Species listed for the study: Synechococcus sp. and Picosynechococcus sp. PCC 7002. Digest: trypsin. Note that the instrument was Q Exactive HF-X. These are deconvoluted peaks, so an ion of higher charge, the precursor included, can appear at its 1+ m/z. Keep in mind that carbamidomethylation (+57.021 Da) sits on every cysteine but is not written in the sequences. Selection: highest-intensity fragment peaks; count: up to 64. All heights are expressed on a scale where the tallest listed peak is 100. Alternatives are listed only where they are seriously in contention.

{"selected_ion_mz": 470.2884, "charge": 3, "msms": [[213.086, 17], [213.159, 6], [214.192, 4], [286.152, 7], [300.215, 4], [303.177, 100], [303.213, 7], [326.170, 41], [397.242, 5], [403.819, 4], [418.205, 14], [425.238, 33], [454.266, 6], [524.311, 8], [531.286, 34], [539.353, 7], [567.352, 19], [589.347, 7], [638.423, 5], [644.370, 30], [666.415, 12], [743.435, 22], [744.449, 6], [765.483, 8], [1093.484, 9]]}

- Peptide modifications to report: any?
  Nope.

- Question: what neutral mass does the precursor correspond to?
  1407.843 Da [(m/z − 1.00728) × 3].

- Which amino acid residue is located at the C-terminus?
  The residue is arginine (R).

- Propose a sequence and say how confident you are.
  KIPDIVVIIDQR
Estimated probability: 99%
Also possible: none

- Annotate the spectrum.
  y2 303.177, y3 418.205, y4 531.286, y5 644.370, y6 743.435, b4 454.266, b5 567.352, b6 666.415, b7 765.483, y2-NH3 286.152, a2 214.192, a5 539.353, a6 638.423, internal PD 213.086, internal IV 213.159, internal IPD 326.170, internal PDIV 425.238